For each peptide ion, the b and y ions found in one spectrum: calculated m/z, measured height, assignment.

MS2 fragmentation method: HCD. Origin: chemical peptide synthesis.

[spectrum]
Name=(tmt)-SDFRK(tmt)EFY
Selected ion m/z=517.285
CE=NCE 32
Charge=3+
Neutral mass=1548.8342
182.081/2.00 <y1>
317.202/1.00 <b1>
432.229/56.01 <b2>
559.813/100.00 <y6^2+>
579.298/1.00 <b3>
815.450/2.00 <y4>

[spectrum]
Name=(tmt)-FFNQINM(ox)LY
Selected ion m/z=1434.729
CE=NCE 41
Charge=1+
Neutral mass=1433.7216
377.239/96.00 <b1>
524.307/66.02 <b2>
638.350/100.00 <b3>
766.409/71.00 <b4>
879.493/15.00 <b5>
993.536/14.00 <b6>

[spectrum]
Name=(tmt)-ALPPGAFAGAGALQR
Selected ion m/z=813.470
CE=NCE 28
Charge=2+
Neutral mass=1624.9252
175.119/8.00 <y1>
301.207/66.02 <b1>
414.291/75.98 <b2>
487.299/1.00 <y4>
511.344/3.00 <b3>
544.320/2.00 <y5>
558.301/7.00 <y12^2+>
606.828/41.99 <y13^2+>
615.357/2.00 <y6>
663.370/1.00 <y14^2+>
672.379/6.00 <y7>
736.456/4.00 <b6>
743.416/5.00 <y8>
883.524/3.00 <b7>
890.484/5.00 <y9>
954.561/2.00 <b8>
961.521/2.00 <y10>
1011.582/1.00 <b9>
1018.543/8.00 <y11>
1082.620/2.00 <b10>
1115.596/24.00 <y12>
1139.641/2.00 <b11>
1210.678/2.00 <b12>
1212.648/100.00 <y13>
1323.762/1.00 <b13>
1325.732/12.00 <y14>
1451.821/2.00 <b14>

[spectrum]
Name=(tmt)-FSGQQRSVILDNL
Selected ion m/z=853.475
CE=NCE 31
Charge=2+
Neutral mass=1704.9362
246.145/3.00 <y2>
361.172/2.00 <y3>
377.239/8.00 <b1>
464.271/3.00 <b2>
467.259/4.00 <b6^2+>
474.256/2.00 <y4>
510.775/3.00 <b7^2+>
521.292/1.00 <b3>
560.309/7.00 <b8^2+>
616.851/14.00 <b9^2+>
649.351/2.00 <b4>
673.393/14.00 <b10^2+>
730.907/100.00 <b11^2+>
777.409/2.00 <b5>
787.928/16.00 <b12^2+>
1119.611/1.00 <b8>
1232.695/2.00 <b9>
1242.680/1.00 <y11>
1329.712/4.00 <y12>

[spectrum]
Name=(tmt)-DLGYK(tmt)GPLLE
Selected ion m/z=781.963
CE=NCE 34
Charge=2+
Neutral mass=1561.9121
148.060/2.00 <y1>
261.145/6.00 <y2>
345.197/56.01 <b1>
458.281/16.00 <b2>
471.281/4.00 <y4>
515.303/18.01 <b3>
518.316/34.01 <b5^2+>
528.303/2.00 <y5>
546.826/39.99 <b6^2+>
595.353/21.00 <b7^2+>
651.895/100.00 <b8^2+>
678.366/14.00 <b4>
708.437/54.98 <b9^2+>
885.561/10.00 <y6>
1035.624/4.00 <b5>
1048.624/3.00 <y7>
1092.645/3.00 <b6>
1105.646/8.00 <y8>
1218.729/8.00 <y9>

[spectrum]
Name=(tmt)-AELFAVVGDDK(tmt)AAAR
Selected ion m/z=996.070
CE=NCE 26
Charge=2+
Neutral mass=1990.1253
175.119/18.01 <y1>
246.156/7.00 <y2>
301.207/8.00 <b1>
388.230/5.00 <y4>
430.250/25.00 <b2>
543.334/22.00 <b3>
690.402/26.00 <b4>
745.488/85.99 <y5>
761.440/27.00 <b5>
781.449/6.00 <y13^2+>
860.515/100.00 <y6>
909.014/5.00 <b14^2+>
959.576/30.00 <b7>
975.542/12.00 <y7>
1032.564/30.00 <y8>
1131.632/70.02 <y9>
1230.700/8.00 <y10>
1246.652/36.01 <b10>
1301.737/12.00 <y11>
1448.806/7.00 <y12>

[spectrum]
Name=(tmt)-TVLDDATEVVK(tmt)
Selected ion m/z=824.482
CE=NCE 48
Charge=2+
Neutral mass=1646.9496
331.218/100.00 <b1>
376.276/60.01 <y1>
430.286/66.99 <b2>
475.344/27.00 <y2>
543.370/23.00 <b3>
574.413/14.00 <y3>
658.397/41.99 <b4>
703.455/7.00 <y4>
773.424/79.98 <b5>
804.503/7.00 <y5>
844.461/16.00 <b6>
945.509/7.00 <b7>
1074.552/11.00 <b8>

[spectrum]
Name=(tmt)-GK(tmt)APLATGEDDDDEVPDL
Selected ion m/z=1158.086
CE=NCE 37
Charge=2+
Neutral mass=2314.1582
247.129/9.00 <y2>
287.192/2.00 <b1>
344.182/37.01 <y3>
443.250/2.00 <y4>
642.390/14.00 <b9^2+>
644.450/16.00 <b2>
699.903/28.00 <b10^2+>
715.487/21.00 <b3>
757.417/27.00 <b11^2+>
812.539/2.00 <b4>
814.930/24.00 <b12^2+>
872.444/100.00 <b13^2+>
925.624/12.00 <b5>
936.965/62.01 <b14^2+>
986.499/6.00 <b15^2+>
996.661/12.00 <b6>
1097.708/4.00 <b7>
1154.730/1.00 <b8>
1283.772/3.00 <b9>
1398.799/3.00 <b10>
1513.826/2.00 <b11>
1628.853/2.00 <b12>
1743.880/3.00 <b13>
1872.923/1.00 <b14>

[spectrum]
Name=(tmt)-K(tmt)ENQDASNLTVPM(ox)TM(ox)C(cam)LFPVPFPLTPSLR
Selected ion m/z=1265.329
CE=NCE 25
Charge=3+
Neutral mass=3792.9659
472.288/18.18 <y4>
537.303/9.09 <b5^2+>
729.901/9.09 <b9^2+>
780.425/36.35 <b10^2+>
783.472/27.27 <y7>
829.959/100.00 <b11^2+>
1027.594/54.54 <y9>
1068.538/72.71 <y18^2+>
1212.602/27.27 <b17^2+>
1223.715/63.62 <y11>
1286.136/36.35 <b18^2+>
1370.783/18.18 <y12>
1384.197/18.18 <b20^2+>
1658.911/36.35 <b11>

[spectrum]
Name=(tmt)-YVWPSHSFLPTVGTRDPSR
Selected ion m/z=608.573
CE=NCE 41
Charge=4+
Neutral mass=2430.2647
175.119/26.00 <y1>
262.151/1.00 <y2>
359.204/100.00 <y3>
393.234/34.01 <b1>
444.238/1.00 <y8^2+>
474.231/3.00 <y4>
492.302/62.99 <b2>
500.266/4.00 <b6^2+>
523.943/2.00 <y14^3+>
543.289/13.00 <y10^2+>
543.782/13.00 <b7^2+>
585.304/1.00 <y16^3+>
599.831/5.00 <y11^2+>
617.316/2.00 <b8^2+>
630.332/2.00 <y5>
673.365/7.00 <y12^2+>
673.858/7.00 <b9^2+>
678.381/43.99 <b3>
716.881/13.00 <y13^2+>
722.385/1.00 <b10^2+>
775.434/2.00 <b4>
785.410/2.00 <y14^2+>
828.926/2.00 <y15^2+>
862.466/16.00 <b5>
877.453/2.00 <y16^2+>
988.517/3.00 <y9>
1085.570/3.00 <y10>
1086.557/2.00 <b7>

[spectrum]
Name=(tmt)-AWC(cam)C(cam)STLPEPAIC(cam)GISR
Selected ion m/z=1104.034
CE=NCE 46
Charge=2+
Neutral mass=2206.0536
175.119/32.01 <y1>
262.151/8.00 <y2>
301.207/100.00 <b1>
375.235/3.00 <y3>
432.257/7.00 <y4>
487.287/35.01 <b2>
592.287/5.00 <y5>
647.317/23.00 <b3>
705.371/3.00 <y6>
807.348/17.00 <b4>
873.461/18.01 <y8>
894.380/13.00 <b5>
995.428/10.00 <b6>
1099.556/4.00 <y10>
1108.512/3.00 <b7>